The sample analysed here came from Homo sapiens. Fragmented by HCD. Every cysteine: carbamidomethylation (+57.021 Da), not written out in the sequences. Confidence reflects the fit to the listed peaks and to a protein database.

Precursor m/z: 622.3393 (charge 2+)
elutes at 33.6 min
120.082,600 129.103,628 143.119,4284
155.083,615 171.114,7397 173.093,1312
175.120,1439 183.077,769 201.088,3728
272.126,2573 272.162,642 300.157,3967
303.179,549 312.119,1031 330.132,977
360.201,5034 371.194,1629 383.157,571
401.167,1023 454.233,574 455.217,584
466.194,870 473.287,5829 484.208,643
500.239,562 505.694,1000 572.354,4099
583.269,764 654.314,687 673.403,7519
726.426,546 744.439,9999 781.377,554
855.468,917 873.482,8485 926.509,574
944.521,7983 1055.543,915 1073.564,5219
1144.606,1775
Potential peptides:
#1 VAEAEATVLGQR - 99%
Chemical formula: C52H90N16O19
Calculated monoisotopic mass: 1242.6568 Da
Precursor error: +5.8 ppm
Matched intensity: 92%
Bonds covered: 11 of 11
Order not shown by the fragments: none
Marked peaks: y1 (175.120), y2 (303.179), y3 (360.201), y4 (473.287), y5 (572.354), y6 (673.403), y7 (744.439), y8 (873.482), y9 (944.521), y10 (1073.564), y11 (1144.606), b2 (171.114), b3 (300.157), b4 (371.194), b5 (500.239), y7-H2O (726.426), y8-H2O (855.468), y9-H2O (926.509), b7-H2O (654.314), a2 (143.119), a3 (272.162), int AT-H2O (155.083), int AT (173.093), int AE-H2O (183.077), int AE (201.088), int AEA (272.126), int EAE-H2O (312.119), int EAE (330.132), int AEAE (401.167)